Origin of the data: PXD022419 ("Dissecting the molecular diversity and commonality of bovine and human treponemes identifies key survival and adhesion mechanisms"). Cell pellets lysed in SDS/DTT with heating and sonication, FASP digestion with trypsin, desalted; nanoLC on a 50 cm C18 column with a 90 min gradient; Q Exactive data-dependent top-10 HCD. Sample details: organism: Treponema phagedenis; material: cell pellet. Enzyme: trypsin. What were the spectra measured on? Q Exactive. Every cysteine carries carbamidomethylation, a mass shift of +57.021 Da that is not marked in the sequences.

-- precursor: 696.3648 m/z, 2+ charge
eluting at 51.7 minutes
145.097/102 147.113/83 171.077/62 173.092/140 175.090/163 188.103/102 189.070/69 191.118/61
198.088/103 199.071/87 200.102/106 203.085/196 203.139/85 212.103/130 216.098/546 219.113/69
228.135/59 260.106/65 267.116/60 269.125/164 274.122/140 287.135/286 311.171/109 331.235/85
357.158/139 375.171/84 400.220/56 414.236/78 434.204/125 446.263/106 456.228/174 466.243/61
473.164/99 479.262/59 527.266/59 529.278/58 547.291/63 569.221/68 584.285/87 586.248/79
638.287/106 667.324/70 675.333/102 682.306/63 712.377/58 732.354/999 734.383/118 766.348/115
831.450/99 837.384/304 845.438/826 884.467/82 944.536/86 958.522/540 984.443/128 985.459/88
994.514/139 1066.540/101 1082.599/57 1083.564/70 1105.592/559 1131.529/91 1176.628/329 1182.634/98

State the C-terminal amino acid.
Residue: lysine (K).

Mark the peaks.
147.11: y1 +K
331.24: y3 +AI
446.26: y4 +D
675.33: y6 +ND
732.35: y7 +G
845.44: y8 +I
958.52: y9 +L
1105.59: y10 +F
1176.63: y11 +A
216.10: b2 +NT
287.14: b3 +A
434.20: b4 +F
547.29: b5 +L
198.09: b2-H2O
199.07: b2-NH3
269.13: b3-H2O
529.28: b5-H2O
188.10: a2
145.10: TA-CO internal
173.09: TA internal
191.12: AF-CO internal
219.11: AF internal

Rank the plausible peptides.
NTAFLIGNDDAIK
Confidence in the match: high, 99%